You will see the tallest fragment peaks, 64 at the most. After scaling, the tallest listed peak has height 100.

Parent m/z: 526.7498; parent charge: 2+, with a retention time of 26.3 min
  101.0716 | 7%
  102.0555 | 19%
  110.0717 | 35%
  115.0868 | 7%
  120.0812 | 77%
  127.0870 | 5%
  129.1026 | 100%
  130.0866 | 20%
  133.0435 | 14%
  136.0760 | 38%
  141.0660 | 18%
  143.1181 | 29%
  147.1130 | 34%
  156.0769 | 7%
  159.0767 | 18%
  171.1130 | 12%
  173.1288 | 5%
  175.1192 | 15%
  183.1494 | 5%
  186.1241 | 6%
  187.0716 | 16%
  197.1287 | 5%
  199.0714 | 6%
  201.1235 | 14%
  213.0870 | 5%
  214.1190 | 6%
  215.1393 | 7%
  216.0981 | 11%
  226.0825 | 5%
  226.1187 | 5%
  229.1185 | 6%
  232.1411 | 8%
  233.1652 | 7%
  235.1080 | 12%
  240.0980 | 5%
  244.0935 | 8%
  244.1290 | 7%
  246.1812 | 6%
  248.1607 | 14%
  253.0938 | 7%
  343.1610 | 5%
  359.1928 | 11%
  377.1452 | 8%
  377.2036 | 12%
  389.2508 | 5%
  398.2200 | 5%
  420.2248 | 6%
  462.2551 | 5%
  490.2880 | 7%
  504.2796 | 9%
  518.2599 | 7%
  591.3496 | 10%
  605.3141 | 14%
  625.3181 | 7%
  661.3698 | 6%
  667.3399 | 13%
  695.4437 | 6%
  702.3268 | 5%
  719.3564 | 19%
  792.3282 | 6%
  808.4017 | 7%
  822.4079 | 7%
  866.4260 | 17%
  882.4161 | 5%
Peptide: ADFNDIETK
How sure: 99%
Could also be: none
Modified residues: none
Formula: C45H69N11O18
Theoretical neutral mass: 1051.4822 Da
Precursor mass error: +2.7 ppm
Cleavages seen: 7 of 8
Source protein: ADP-ribosylation factor GTPase-activating protein 3-like (LOC116289399, A0A6P8HHS7)
Neutral mass: 1051.485 Da
Order taken from the database: A1-D2
Assigned peaks: {"147.1130": "y1", "248.1607": "y2", "377.2036": "y3", "490.2880": "y4", "605.3141": "y5", "719.3564": "y6", "866.4260": "y7", "187.0716": "b2", "129.1026": "y1-H2O", "130.0866": "y1-NH3", "359.1928": "y3-H2O", "702.3268": "y6-NH3", "159.0767": "a2", "343.1610": "int(NDI)", "377.1452": "int(DFN)", "102.0555": "immonium E", "120.0812": "immonium F"}

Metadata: Origin (species): Actinia fragacea. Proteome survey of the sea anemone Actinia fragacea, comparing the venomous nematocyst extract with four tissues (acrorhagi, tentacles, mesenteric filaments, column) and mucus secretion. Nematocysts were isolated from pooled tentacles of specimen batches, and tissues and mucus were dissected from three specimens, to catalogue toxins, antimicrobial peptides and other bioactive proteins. Proteins were subjected to digestion with trypsin. MS instrument: Q Exactive HF | fragmentation: HCD.